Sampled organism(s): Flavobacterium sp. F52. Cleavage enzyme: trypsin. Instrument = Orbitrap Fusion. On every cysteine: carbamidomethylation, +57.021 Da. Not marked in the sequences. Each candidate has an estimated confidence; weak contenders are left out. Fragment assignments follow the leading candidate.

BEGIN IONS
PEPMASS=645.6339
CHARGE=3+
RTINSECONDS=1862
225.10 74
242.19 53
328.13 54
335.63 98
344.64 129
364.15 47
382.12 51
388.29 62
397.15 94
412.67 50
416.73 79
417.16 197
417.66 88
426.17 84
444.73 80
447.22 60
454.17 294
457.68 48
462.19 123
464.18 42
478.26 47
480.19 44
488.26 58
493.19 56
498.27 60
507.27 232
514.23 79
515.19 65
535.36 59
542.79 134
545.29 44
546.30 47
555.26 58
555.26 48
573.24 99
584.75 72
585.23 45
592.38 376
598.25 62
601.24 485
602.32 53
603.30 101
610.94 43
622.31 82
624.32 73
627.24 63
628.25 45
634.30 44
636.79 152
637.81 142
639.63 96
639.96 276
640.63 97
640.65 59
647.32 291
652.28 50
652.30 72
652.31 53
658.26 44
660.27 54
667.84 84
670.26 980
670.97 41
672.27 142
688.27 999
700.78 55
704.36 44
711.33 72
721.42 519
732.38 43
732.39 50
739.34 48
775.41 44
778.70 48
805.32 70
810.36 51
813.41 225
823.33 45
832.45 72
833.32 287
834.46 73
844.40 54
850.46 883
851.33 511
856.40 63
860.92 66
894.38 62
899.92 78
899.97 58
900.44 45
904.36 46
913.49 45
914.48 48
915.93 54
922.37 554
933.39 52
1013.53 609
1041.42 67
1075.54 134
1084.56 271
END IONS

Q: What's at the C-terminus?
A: Lysine (K)

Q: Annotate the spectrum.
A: 688.27 = b7; 670.26 = b7-H2O; 850.46 = y7; 1013.53 = y8; 922.37 = b9; 721.42 = y6; 851.33 = b8; 601.24 = b6; 592.38 = y5; 454.17 = b5; 833.32 = b8-H2O; 639.96 = precursor-NH3^3+; 1084.56 = y9; 507.27 = y8^2+; 417.16 = b8-H2O^2+; 672.27 = b12^2+; 542.79 = y9^2+; 344.64 = b7^2+; 573.24 = a6; 335.63 = b7-H2O^2+; 639.63 = precursor-H2O^3+; 397.15 = b4; 417.66 = b8-NH3^2+; 426.17 = b8^2+; 667.84 = y11^2+; 416.73 = y7-H2O^2+; 225.10 = b2; 624.32 = y10^2+; 832.45 = y7-H2O; 388.29 = y3; 894.38 = a9; 447.22 = internal EGFL; 535.36 = y4; 493.19 = internal AYEE; 700.78 = b13^2+; 660.27 = a7; 242.19 = internal LK; 364.15 = internal AYE; 904.36 = b9-H2O; 823.33 = a8

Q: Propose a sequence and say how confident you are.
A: HSGN(deam)GFSYAYEEGFLKK 95%